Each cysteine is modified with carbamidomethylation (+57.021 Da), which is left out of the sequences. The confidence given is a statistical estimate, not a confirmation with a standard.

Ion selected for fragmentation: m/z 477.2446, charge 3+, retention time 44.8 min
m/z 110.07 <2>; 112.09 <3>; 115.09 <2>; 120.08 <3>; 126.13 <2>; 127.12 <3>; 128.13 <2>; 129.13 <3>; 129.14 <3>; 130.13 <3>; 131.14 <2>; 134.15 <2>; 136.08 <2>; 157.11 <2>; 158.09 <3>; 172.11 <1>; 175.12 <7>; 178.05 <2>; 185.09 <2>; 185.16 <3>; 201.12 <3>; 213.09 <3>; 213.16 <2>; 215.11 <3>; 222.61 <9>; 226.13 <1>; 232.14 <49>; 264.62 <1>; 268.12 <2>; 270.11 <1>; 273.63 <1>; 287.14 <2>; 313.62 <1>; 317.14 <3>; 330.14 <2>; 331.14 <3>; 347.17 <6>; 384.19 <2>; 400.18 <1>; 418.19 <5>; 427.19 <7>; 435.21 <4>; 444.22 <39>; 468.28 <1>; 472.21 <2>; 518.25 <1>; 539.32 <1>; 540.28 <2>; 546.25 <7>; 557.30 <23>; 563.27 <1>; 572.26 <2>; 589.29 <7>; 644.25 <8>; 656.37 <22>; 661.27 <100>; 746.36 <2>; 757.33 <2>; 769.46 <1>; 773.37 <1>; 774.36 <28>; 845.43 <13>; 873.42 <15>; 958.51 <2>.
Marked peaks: 661.27 b5; 232.14 y2; 444.22 y4; 774.36 b6; 557.30 y5; 656.37 y6; 873.42 b7; 845.43 a7; 222.61 y4 2+; 644.25 b5-NH3; 546.25 b4; 175.12 y1; 427.19 y4-NH3; 347.17 y3; 418.19 b3; 158.09 y1-NH3; 185.16 IV-CO internal; 213.09 PD internal; 215.11 y2-NH3; 331.14 b5 2+; 317.14 b2; 112.09 immonium R-NH3; 330.14 y3-NH3; 746.36 a6; 157.11 y1-H2O; 757.33 b6-NH3; 185.09 PD-CO internal; 540.28 y5-NH3; 213.16 IV internal; 270.11 PDG internal; 518.25 a4; 273.63 b4 2+; 769.46 y7; 264.62 b4-H2O 2+; 400.18 b3-H2O
Suggested sequence: RCTQDIVLPDGR
Confidence: firm, 99%
Not ruled out: none in contention
Modified residues: only the fixed ones | Formula: C58H100N20O20S | Calculated mass: 1428.7143 Da | Cleavages seen: 10 of 11 | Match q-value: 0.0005 | From protein: Cytochrome P450 CYP4F15 (Cyp4f15, Q99N18) | Location: 413-424 | Organism: Mus musculus

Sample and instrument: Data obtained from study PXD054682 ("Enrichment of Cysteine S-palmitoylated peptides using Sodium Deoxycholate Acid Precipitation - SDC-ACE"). The study covers Acyrthosiphon pisum and Mus musculus. The sample: material: tissue membrane protein fraction (pooled TMT mix of six tissues); tmt channels: kidney, heart, brain, liver, brown adipose tissue, white adipose tissue (2 replicates each), tissue mixture; extract: SDC-ACE enriched de-palmitoylated peptides; method: TMTpro labelling, high pH RP fractionation, Orbitrap Exploris 480, HCD; fraction: high pH fraction 03. Enzyme: trypsin. The peptide ions were fragmented by HCD.